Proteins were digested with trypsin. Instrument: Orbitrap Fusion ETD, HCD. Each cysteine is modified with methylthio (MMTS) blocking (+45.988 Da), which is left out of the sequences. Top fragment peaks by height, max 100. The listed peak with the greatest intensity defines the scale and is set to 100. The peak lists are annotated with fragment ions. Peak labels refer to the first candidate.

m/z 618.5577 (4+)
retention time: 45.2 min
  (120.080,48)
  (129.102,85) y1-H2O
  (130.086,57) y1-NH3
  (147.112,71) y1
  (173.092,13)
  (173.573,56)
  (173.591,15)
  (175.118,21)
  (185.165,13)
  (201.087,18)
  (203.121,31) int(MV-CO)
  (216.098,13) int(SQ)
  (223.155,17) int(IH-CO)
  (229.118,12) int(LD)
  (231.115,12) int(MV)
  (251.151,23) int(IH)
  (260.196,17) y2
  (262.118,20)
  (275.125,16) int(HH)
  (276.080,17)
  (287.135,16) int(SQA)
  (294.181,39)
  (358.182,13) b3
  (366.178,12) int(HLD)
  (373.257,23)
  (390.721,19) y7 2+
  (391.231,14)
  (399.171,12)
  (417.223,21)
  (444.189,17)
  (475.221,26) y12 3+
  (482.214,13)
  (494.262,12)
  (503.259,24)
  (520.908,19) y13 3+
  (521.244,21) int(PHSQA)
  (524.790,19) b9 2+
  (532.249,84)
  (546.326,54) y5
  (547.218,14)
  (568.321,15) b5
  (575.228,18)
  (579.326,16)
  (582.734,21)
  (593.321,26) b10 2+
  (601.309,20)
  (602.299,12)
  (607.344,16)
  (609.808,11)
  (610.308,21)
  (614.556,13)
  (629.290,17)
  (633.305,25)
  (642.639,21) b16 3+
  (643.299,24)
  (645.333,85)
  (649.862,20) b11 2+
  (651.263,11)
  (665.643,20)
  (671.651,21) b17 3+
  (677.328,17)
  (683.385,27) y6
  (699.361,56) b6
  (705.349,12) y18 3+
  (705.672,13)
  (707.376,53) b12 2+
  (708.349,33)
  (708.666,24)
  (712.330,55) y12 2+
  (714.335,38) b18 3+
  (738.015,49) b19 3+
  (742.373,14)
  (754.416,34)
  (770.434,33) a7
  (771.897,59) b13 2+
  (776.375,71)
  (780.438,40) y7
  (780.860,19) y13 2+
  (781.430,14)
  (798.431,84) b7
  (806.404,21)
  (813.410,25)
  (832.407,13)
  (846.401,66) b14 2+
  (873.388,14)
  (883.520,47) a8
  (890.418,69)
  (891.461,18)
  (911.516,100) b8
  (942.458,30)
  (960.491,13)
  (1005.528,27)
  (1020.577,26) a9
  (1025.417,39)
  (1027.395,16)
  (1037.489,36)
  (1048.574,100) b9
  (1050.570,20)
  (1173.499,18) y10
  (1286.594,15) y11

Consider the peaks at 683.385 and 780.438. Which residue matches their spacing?
gap=97.053; residue=proline (P); residue mass=97.053

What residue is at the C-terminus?
Lysine [K].

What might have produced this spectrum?
1) SNRPLMVIHHLDECPHSQALK - 99%

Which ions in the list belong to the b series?
b3, b5, b6, b7, b8, b9, b10, b11, b12, b13, b14, b16, b17, b18 and b19.

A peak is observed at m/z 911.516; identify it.
That's b8 at m/z 911.516, in other words the first 8 residues (SNRPLMVI), charge 1+.

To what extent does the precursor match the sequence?
Taking 618.5581 as the calculated m/z, the error equals -0.6 ppm.